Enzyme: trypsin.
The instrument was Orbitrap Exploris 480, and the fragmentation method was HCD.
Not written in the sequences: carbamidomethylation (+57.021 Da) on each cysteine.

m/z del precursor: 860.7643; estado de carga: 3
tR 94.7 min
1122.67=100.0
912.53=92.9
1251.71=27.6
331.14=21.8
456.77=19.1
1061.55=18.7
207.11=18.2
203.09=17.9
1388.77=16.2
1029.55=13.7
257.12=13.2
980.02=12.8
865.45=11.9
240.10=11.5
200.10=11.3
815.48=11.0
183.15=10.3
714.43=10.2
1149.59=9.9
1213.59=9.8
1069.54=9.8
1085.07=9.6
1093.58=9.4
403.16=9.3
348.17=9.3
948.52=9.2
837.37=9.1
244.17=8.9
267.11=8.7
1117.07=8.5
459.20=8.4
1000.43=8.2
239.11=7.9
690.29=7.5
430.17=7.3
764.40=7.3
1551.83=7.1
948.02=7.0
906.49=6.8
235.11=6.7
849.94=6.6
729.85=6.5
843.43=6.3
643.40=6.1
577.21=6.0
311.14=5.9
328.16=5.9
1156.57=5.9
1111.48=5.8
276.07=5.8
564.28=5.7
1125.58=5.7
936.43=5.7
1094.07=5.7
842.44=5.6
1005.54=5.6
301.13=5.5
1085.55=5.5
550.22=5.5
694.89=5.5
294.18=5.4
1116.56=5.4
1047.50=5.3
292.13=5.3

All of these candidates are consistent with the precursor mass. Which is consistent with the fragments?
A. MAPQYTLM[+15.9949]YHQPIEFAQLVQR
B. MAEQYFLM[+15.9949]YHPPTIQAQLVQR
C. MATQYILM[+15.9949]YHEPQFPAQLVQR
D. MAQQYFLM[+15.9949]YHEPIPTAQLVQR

Answer: D
Ion matches (b and y): 3 for A, 3 for B, 3 for C and 18 for D.

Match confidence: 99%
Marked peaks: 643.40 (y5+), 714.43 (y6+), 815.48 (y7+), 912.53 (y8+), 456.77 (y8++), 1122.67 (y10+), 1251.71 (y11+), 1388.77 (y12+), 694.89 (y12++), 1551.83 (y13+), 849.94 (y14++), 906.49 (y15++), 980.02 (y16++), 1061.55 (y17++), 1125.58 (y18++), 203.09 (b2+), 331.14 (b3+), 459.20 (b4+), 948.02 (y16-CH4SO++), 1029.55 (y17-CH4SO++), 1093.58 (y18-CH4SO++), 1116.56 (y18-H2O++), 1117.07 (y18-NH3++), 200.10 (internal AQ), 239.11 (internal HE-CO), 257.12 (internal QQ), 267.11 (internal HE), 292.13 (internal QY), 301.13 (internal YH), 311.14 (internal YF), 328.16 (internal AQQ), 430.17 (internal YHE), 577.21 (internal M[+15.9949]YHE), 948.52 (y16-CH4SO++ M+1)